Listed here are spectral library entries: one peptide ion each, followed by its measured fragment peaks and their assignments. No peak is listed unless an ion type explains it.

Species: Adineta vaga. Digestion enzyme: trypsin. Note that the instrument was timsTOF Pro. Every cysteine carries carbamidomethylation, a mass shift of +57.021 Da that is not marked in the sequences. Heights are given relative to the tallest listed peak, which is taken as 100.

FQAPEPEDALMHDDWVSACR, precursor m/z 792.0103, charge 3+
248.142	4	a2
276.133	40	b2
298.140	4	APE internal
347.171	37	b3
573.241	4	y9++
638.763	4	y10++
676.627	20	y17+++
700.308	17	y18+++
730.830	4	y12++
778.369	4	y6
788.338	4	y13++
893.396	9	y7
901.387	30	y15++
956.887	6	y16-H2O++
965.912	3	y16++
1005.425	4	y17-H2O++
1008.426	7	y8
1014.430	77	y17++
1049.950	67	y18++
1050.452	100	y18++ isotope
1145.493	3	y9
Probability correct: 0.99

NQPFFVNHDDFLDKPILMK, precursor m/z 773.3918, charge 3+
226.082	2	b2-NH3
243.108	5	b2
392.197	5	PFF internal
552.832	3	y9++
601.376	12	y5
605.306	5	PFFVN internal
610.338	2	y10++
692.696	18	y17+++
693.029	35	y17+++ isotope
729.471	10	y6
793.406	5	y13++
844.494	8	y7
916.474	10	y15++
957.578	3	y8
990.007	7	y16++
1038.535	70	y17++
1039.037	100	y17++ isotope
1219.664	3	y10
Probability correct: 0.99

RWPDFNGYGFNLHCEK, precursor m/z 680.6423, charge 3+
343.188	18	b2
365.191	15	NLH internal
436.185	72	y3
573.251	46	y4
584.266	15	y9++
612.777	14	y10++
620.790	17	b10++
668.312	20	y5-H2O
674.970	20	precursor-NH3+++
800.372	64	y6
816.376	39	b6
873.397	100	b7
947.434	48	y7
1004.463	39	y8
Probability correct: 0.99